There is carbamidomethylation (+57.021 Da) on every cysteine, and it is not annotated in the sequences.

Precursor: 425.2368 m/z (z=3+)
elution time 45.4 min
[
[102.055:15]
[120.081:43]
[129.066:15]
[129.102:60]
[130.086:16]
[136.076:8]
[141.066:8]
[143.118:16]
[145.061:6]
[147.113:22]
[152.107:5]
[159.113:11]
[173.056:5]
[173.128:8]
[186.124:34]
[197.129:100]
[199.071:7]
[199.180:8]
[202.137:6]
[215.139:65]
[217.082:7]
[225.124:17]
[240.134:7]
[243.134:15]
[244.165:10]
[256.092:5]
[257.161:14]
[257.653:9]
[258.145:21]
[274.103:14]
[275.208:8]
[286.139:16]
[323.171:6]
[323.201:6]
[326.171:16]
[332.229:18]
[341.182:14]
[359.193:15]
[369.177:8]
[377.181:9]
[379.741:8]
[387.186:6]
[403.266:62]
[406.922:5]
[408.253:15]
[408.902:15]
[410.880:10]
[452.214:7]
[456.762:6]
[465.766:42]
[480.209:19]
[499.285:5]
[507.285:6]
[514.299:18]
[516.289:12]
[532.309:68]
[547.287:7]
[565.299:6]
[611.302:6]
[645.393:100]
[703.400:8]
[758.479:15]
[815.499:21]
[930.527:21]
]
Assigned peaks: 147.113 -> y1 +K, 275.208 -> y2 +K, 403.266 -> y3 +Q, 202.137 -> y3 2+, 645.393 -> y5 +EL, 323.201 -> y5 2+, 758.479 -> y6 +L, 379.741 -> y6 2+, 258.145 -> b2 +EK, 387.186 -> b3 +E, 129.102 -> y1-H2O, 130.086 -> y1-NH3, 240.134 -> b2-H2O, 369.177 -> b3-H2O, 611.302 -> b5-H2O, 102.055 -> a1, 359.193 -> a3, 499.285 -> int ELQK
Peptide call: EKEELELQKK
Est. probability: 0.60
Close rivals: EKEELLEQKK (0.35)
The peaks leave doubt about the order of one residue pair.
Precursor neutral mass: 1272.689 Da

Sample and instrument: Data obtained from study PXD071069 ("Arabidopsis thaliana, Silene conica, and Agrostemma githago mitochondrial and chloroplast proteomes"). Recorded for this sample: organism: Arabidopsis thaliana; strain: Col-0; material: purified chloroplasts from rosette leaves; time: about 9 weeks after sowing; medium: potting mix, short day (10 h light); extract: PreOmics iST lysis, S-trap tryptic digest. Cleavage enzyme: trypsin. Spectra from Q Exactive HF, fragmentation method HCD.